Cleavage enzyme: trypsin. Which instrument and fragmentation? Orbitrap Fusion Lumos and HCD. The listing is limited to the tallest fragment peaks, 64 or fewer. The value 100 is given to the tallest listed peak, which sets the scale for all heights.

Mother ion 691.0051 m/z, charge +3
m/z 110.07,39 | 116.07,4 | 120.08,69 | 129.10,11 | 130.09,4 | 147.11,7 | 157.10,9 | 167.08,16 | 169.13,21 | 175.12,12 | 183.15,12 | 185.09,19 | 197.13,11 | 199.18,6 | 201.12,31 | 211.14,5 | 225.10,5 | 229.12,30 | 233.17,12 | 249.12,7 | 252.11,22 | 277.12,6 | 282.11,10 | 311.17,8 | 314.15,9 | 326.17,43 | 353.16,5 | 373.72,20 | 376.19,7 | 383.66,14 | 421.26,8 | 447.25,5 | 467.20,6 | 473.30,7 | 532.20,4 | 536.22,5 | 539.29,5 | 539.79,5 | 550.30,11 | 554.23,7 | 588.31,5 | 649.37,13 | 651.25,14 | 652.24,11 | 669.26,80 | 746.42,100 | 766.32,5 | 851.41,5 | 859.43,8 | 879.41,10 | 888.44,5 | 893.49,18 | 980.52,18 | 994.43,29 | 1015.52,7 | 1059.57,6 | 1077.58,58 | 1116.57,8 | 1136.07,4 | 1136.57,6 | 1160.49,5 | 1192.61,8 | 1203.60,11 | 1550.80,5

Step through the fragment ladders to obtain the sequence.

Precursor m/z 691.0051, charge 3+, neutral mass 2069.993 Da.

y ladder as read from the C-terminus, with water plus a proton (19.018) as the base:
y1 175.12: +156.10 = R
y3 421.26: +246.14 = a gap consistent with F + V
y4 550.30: +129.04 = E
y5 649.37: +99.07 = V
y6 746.42: +97.05 = P
y7 893.49: +147.07 = F
y8 980.52: +87.03 = S
y9 1077.58: +97.06 = P
y10 1192.61: +115.03 = D
Whole peptide (MH+) minus the last y ion: 878.39 = a gap, left open

The b-ion series, read from the N-terminus, with a start of 1.007 (one proton):
b2 252.11: +251.10 = a gap consistent with H + N
b3 353.16: +101.05 = T
b4 467.20: +114.04 = N
b5 554.23: +87.03 = S
b6 669.26: +115.03 = D
b7 766.32: +97.06 = P
b9 994.43: +228.11 = a gap consistent with D + L/I, or E + V, or M + P

The complement of y 1192.61 lies 113.08 from b 766.32: L/I

Reading, N- to C-terminus: <251.10>TNSDPLDPSFPVE<246.14>R (unresolved stretches are given as masses). Any L could be I.

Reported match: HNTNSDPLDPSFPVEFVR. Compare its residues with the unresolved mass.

The gap of 251.10 is HN, calculated 251.102.
The gap of 246.14 is FV, calculated 246.137.
Peptide mass: 2069.981 Da (calculated).

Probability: 99%
Fragment matches:
y1: 175.12
y3: 421.26
y4: 550.30
y5: 649.37
y6: 746.42
y6(2+): 373.72
y7: 893.49
y7(2+): 447.25
y8: 980.52
y9: 1077.58
y9(2+): 539.29
y10: 1192.61
b2: 252.11
b3: 353.16
b4: 467.20
b5: 554.23
b6: 669.26
b7: 766.32
b7(2+): 383.66
b9: 994.43
y9-18: 1059.57
y15-17(2+): 851.41
b4-18(2+): 225.10
b5-18: 536.22
b6-18: 651.25
b6-17: 652.24
b11-18: 1160.49
PS-28 internal: 157.10
PS-18 internal: 167.08
PV-28 internal: 169.13
PL-28 internal: 183.15
PS internal: 185.09
PV internal: 197.13
LD-28 internal: 201.12
PL internal: 211.14
LD internal: 229.12
EF-28 internal: 249.12
EF internal: 277.12
DPL internal: 326.17
VEF internal: 376.19
H immonium: 110.07
F immonium: 120.08
y9(2+) M+1: 539.79